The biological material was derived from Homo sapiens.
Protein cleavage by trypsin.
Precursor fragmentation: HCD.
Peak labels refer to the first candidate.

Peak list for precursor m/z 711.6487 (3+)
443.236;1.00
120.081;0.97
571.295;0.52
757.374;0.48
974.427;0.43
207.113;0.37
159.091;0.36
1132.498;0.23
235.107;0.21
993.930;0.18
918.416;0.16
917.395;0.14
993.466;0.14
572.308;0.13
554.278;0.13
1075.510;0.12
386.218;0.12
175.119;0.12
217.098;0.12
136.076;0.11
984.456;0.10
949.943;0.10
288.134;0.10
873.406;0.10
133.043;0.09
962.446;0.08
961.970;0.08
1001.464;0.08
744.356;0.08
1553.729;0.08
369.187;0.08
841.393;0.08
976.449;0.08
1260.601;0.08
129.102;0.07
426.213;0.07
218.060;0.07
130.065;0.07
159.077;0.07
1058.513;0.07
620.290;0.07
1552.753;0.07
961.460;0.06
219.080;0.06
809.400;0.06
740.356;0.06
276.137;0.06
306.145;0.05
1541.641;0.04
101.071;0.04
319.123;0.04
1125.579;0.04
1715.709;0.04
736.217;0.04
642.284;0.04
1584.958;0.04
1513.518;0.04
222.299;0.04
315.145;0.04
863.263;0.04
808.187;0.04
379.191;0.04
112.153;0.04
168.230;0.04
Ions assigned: y1 = 175.119; y3 = 386.218; y4 = 443.236; y5 = 571.295; y6 = 757.374; y6^2 = 379.191; y8 = 974.427; y10 = 1132.498; b2 = 235.107; b3 = 306.145; y3-NH3 = 369.187; y4-NH3 = 426.213; b2-H2O = 217.098; b3-H2O = 288.134; a2 = 207.113; internal SA = 159.077; internal GC[Carbamidomethyl] = 218.060; internal AM[Oxidation] = 219.080; internal M[Oxidation]K = 276.137; internal WQ = 315.145; immonium Q = 101.071; immonium F = 120.081; immonium C(cam) = 133.043; immonium Y = 136.076; immonium W = 159.091
Matches:
1. FSAM[Oxidation]KYEQGTGC[Carbamidomethyl]WQGPNR, 99%
Error: +1.8 ppm
Source protein: Glucosidase 2 subunit beta (PRKCSH, P14314)
Neutral mass: 2131.924 Da